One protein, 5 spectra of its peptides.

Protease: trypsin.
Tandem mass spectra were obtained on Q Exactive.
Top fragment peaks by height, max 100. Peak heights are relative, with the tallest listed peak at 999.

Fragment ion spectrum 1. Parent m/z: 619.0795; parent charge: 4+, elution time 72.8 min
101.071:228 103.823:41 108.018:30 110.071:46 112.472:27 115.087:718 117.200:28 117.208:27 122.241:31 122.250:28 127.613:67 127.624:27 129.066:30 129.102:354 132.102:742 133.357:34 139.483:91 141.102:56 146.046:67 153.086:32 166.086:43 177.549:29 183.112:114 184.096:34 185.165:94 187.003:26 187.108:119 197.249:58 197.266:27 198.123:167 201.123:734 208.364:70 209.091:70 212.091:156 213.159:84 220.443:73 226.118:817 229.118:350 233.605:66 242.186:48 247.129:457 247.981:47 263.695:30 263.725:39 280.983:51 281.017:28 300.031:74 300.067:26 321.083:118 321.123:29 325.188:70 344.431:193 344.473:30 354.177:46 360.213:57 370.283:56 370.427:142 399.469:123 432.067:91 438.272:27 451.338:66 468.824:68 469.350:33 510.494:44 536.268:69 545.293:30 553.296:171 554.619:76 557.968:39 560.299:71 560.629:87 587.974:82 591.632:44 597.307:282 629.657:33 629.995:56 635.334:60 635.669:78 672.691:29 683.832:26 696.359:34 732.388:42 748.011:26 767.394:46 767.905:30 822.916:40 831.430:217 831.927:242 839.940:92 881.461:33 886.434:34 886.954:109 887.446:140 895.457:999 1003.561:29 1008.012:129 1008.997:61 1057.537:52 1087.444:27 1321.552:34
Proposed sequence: KLKVYAGNEHNHAAQQPQVLDI (firm, 99%)
Peak labels: [(101.071, "Imm-Q"), (110.071, "Imm-H"), (132.102, "y1+"), (229.118, "y2-H2O+"), (242.186, "b2+"), (247.129, "y2+"), (325.188, "PQV internal"), (354.177, "QQP internal"), (360.213, "y3+"), (370.283, "b3+"), (438.272, "PQVL internal"), (451.338, "b4-H2O+"), (469.350, "b4+"), (553.296, "PQVLD internal"), (554.619, "b15+++"), (597.307, "b16+++"), (629.657, "b17+++"), (629.995, "b17+++ isotope"), (696.359, "b12++"), (767.394, "b14++"), (822.916, "b15-NH3++"), (831.430, "b15++"), (831.927, "b15++ isotope"), (886.954, "b16-NH3++"), (895.457, "b16++"), (1003.561, "b9+"), (1008.012, "b18++"), (1057.537, "b19++")]

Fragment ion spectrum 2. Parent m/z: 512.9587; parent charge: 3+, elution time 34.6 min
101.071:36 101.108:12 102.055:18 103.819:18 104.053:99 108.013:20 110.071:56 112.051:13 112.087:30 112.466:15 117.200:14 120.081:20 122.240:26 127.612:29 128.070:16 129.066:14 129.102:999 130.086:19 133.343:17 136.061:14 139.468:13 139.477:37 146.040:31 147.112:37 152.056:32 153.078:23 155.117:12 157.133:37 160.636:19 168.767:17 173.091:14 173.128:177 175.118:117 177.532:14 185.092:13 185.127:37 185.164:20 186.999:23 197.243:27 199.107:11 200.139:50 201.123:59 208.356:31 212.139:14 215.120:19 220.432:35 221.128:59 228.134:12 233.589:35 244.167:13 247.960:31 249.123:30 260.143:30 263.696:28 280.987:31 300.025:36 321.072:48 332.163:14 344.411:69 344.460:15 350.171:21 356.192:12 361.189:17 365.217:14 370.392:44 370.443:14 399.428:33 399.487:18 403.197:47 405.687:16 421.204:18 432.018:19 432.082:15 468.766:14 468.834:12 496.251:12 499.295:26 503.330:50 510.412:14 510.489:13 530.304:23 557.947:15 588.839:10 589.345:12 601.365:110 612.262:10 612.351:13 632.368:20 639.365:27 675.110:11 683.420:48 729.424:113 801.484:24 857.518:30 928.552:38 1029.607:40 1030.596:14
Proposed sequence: MKTFTAKPETVKR (firm, 99%)
Peak labels: [(101.108, "Imm-K"), (102.055, "Imm-E"), (104.053, "Imm-M"), (112.087, "Imm-R-NH3"), (120.081, "Imm-F"), (175.118, "y1+"), (260.143, "b2+"), (332.163, "b6-NH3++"), (361.189, "b3+"), (365.217, "y6++"), (503.330, "y4+"), (588.839, "y10++"), (589.345, "y10++ isotope"), (632.368, "y5+"), (639.365, "y11++"), (729.424, "y6+"), (857.518, "y7+"), (928.552, "y8+"), (1029.607, "y9+")]

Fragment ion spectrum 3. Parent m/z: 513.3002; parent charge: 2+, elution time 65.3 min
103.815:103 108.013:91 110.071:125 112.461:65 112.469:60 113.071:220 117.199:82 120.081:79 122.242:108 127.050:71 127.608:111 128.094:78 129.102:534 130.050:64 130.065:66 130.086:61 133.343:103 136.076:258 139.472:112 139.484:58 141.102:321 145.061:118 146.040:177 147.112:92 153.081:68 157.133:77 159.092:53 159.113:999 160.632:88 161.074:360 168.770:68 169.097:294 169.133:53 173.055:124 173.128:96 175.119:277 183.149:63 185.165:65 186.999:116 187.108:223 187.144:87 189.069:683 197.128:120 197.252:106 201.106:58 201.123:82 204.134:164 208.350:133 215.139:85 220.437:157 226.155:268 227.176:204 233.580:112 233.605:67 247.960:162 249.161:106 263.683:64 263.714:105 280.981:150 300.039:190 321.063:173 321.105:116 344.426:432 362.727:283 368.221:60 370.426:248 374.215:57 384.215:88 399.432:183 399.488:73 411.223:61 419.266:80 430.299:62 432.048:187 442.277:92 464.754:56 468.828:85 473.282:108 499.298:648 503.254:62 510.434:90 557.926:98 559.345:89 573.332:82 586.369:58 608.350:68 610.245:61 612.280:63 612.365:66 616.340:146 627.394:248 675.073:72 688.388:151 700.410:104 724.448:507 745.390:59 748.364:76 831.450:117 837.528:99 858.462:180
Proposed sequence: GMLPKGPLGR (firm, 99%)
Peak labels: [(161.074, "a2+"), (175.119, "y1+"), (189.069, "b2+"), (362.727, "y7++"), (419.266, "y8++"), (442.277, "y4+"), (499.298, "y5+"), (627.394, "y6+"), (724.448, "y7+"), (837.528, "y8+")]
Likely also present: VPMNIVAQR (2+), giving b2+ 197.128, y3+ 374.215, y4+ 473.282, y5+ 586.369, y6+ 700.410, y7+ 831.450

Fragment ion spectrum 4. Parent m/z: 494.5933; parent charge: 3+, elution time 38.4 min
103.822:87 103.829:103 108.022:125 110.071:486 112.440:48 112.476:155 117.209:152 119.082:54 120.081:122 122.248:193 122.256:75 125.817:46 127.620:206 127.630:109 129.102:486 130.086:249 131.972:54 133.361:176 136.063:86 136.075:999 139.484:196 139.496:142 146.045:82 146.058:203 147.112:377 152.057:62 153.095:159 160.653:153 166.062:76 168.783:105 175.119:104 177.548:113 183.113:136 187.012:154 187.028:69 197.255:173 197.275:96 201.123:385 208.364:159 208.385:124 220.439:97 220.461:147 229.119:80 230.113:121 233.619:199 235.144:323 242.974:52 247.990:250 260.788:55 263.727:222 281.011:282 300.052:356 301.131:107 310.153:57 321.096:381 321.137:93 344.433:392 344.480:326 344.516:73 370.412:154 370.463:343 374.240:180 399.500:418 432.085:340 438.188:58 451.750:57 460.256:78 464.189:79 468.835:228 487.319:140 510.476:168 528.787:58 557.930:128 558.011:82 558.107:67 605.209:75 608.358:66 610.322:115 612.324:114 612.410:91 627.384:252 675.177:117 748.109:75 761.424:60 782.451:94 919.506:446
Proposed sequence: VYYHHTGHIGGIK (firm, 99%)
Peak labels: [(110.071, "Imm-H"), (129.102, "y1-H2O+"), (130.086, "y1-NH3+"), (136.075, "Imm-Y"), (147.112, "y1+"), (235.144, "a2+"), (374.240, "y4+"), (438.188, "YHH internal"), (451.750, "y9-NH3++"), (460.256, "y9++"), (464.189, "YYH internal"), (487.319, "y5+"), (528.787, "y10++"), (610.322, "y11++"), (782.451, "y8+"), (919.506, "y9+")]

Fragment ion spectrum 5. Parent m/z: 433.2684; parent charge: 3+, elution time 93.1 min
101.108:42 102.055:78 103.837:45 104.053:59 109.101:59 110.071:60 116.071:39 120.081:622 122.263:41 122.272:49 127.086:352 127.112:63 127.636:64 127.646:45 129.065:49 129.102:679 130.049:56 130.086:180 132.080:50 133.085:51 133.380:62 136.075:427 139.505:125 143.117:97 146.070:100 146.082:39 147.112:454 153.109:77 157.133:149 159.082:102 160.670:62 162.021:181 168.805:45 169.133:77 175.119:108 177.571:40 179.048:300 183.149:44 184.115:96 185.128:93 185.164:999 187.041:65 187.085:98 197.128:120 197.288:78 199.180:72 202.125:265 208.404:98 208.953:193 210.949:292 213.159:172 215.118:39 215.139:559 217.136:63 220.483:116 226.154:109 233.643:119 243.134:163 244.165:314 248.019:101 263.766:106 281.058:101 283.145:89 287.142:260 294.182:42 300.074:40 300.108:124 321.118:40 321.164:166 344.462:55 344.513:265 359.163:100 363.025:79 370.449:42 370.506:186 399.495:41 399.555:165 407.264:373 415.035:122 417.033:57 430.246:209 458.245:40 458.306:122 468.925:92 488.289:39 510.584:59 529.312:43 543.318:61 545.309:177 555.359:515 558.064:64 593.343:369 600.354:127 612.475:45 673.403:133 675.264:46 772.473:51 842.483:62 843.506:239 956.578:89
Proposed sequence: VIEIAVKGMLPK (firm, 99%)
Peak labels: [(101.108, "Imm-K"), (102.055, "Imm-E"), (104.053, "Imm-M"), (129.102, "y1-H2O+"), (130.086, "y1-NH3+"), (147.112, "y1+"), (185.164, "a2+"), (213.159, "b2+"), (226.154, "y2-H2O+"), (244.165, "y2+"), (430.246, "KGML internal"), (488.289, "y4+"), (543.318, "y10++"), (545.309, "y5+"), (673.403, "y6+"), (772.473, "y7+"), (843.506, "y8+"), (956.578, "y9+")]

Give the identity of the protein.
Large ribosomal subunit protein uL13 (rplM, P0AA12, Escherichia coli).

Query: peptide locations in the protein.
MKTFTAKPETVKR (1-13), VYYHHTGHIGGIK (73-85), VIEIAVKGMLPK (100-111), GMLPKGPLGR (107-116), KLKVYAGNEHNHAAQQPQVLDI (121-142).

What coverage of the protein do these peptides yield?
Of the 142 residues in the protein, the peptides cover 65, or 46%.